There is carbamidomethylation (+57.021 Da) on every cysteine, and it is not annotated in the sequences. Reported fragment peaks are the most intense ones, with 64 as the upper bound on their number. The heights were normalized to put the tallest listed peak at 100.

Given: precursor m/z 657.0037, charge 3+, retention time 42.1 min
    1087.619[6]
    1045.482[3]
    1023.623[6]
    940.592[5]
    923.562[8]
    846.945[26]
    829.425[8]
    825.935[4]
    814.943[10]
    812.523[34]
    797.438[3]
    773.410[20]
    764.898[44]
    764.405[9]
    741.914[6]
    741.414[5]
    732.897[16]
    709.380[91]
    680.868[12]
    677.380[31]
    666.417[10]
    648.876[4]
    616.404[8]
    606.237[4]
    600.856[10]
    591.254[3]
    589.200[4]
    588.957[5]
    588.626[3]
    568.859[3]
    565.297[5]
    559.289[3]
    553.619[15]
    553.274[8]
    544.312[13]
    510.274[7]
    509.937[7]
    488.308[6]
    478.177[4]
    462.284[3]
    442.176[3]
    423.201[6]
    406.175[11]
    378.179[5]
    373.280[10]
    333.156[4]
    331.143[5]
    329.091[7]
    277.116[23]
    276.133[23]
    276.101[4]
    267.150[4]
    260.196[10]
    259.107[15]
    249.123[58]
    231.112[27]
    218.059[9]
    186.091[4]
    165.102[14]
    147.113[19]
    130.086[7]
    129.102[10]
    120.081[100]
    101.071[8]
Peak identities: 147.11 [y1]; 260.20 [y2]; 373.28 [y3]; 488.31 [y4]; 616.40 [y5]; 812.52 [y7]; 1087.62 [y9]; 544.31 [y9²⁺]; 600.86 [y10²⁺]; 680.87 [y11²⁺]; 709.38 [y12²⁺]; 773.41 [y13²⁺]; 846.95 [y14²⁺]; 277.12 [b2]; 129.10 [y1-H2O]; 130.09 [y1-NH3]; 923.56 [y8-NH3]; 462.28 [y8-NH3²⁺]; 1023.62 [y9-CH4SO]; 568.86 [y10-CH4SO²⁺]; 648.88 [y11-CH4SO²⁺]; 677.38 [y12-CH4SO²⁺]; 741.41 [y13-CH4SO²⁺]; 764.41 [y13-H2O²⁺]; 764.90 [y13-NH3²⁺]; 814.94 [y14-CH4SO²⁺]; 259.11 [b2-H2O]; 406.18 [b3-H2O]; 591.25 [b5-H2O]; 249.12 [a2]; 186.09 [internal-QG]; 218.06 [internal-GC]; 276.10 [internal-M(+15.99)Q]; 276.13 [internal-FQ]; 331.14 [internal-GCI]; 333.16 [internal-FQG]; 423.20 [internal-FFQ]; 478.18 [internal-GCIM(+15.99)]; 666.42 [internal-PVKDLL]; 101.07 [imm. Q]; 120.08 [imm. F]; 741.91 [y13-CH4SO²⁺ 13C]
Top candidate: EFFQGCIM(+15.99)QPVKDLLK - 99%
Molecular formula: C89H141N21O25S2 | Intensity explained: 81% | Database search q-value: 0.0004 | Neutral mass: 1967.989 Da

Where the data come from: Sample conditions: run type: standard; material: synthetic tryptic peptide pool. Instrument: Orbitrap Fusion ETD (fragmentation by HCD). No biological sample was used; the peptides were synthesised.